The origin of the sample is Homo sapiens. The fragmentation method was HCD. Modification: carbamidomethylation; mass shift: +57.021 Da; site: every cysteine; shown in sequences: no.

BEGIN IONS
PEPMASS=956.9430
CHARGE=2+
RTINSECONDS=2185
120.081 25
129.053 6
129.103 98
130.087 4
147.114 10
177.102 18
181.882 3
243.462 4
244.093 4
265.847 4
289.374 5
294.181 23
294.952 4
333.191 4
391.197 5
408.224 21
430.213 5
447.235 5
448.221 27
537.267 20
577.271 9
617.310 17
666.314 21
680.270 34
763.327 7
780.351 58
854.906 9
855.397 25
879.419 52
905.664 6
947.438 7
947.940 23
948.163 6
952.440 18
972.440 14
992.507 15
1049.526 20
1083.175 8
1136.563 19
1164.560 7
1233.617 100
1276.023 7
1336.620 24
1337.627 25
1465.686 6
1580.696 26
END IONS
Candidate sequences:
  FKN[Deamidated]ECPSGIVNEENFK | 98%
Mods: deamidation on N3
Error: +2.2 ppm
Share of listed intensity explained: 67%
From protein: A-type potassium channel modulatory protein KCNIP2 (KCNIP2, Q9NS61)
Location: 114-129
Protein's organism: Homo sapiens
Order not shown by the fragments: F1-N3, E4-C5
Peak annotations:
| m/z | ion |
|---|---|
| 147.11 | y1 |
| 294.18 | y2 |
| 408.22 | y3 |
| 537.27 | y4 |
| 666.31 | y5 |
| 780.35 | y6 |
| 879.42 | y7 |
| 992.51 | y8 |
| 1049.53 | y9 |
| 1136.56 | y10 |
| 1233.62 | y11 |
| 617.31 | y11^2+ |
| 391.20 | b3 |
| 680.27 | b5 |
| 129.10 | y1-H2O |
| 130.09 | y1-NH3 |
| 763.33 | y6-NH3 |
| 947.94 | prec-H2O^2+ |
| 244.09 | int. NE |
| 120.08 | imm F |